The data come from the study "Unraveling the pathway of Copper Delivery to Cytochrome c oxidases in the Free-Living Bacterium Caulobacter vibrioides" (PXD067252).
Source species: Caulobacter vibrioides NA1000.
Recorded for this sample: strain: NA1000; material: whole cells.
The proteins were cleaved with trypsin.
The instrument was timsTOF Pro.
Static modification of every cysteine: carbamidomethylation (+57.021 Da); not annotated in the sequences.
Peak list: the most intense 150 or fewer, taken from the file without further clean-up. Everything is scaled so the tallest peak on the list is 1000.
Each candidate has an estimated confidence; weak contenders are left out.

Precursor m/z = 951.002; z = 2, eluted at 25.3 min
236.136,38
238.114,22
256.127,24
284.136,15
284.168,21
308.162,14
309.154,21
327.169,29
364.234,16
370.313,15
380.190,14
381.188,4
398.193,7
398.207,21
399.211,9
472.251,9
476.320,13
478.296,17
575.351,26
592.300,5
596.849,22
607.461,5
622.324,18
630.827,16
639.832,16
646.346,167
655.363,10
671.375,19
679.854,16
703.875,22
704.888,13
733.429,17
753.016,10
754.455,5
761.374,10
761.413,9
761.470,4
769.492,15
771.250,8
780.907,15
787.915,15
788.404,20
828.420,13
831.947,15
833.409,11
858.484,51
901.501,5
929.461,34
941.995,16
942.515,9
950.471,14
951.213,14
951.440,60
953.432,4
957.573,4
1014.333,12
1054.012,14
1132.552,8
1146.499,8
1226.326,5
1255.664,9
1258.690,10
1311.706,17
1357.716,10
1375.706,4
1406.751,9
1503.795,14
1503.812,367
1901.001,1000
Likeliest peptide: APASAPPPVLAPADPHAGHK [90%]
Formula: C86H133N25O24 | Theoretical neutral mass: 1899.9955 Da | Matched intensity: 71% | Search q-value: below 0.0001 | Organism: Caulobacter vibrioides
Peak annotations:
m/z 284.168: y2
m/z 646.346: y6
m/z 761.374: y7
m/z 929.461: y9
m/z 655.363: y13++
m/z 1406.751: y14
m/z 703.875: y14++
m/z 1503.812: y15
m/z 787.915: y16++
m/z 327.169: b4
m/z 398.207: b5
m/z 592.300: b7
m/z 901.501: b10
m/z 1255.664: b14
m/z 780.907: b17++
m/z 309.154: b4-H2O
m/z 380.190: b5-H2O
m/z 941.995: parent-H2O++
m/z 1901.001: parent
m/z 399.211: b5 13C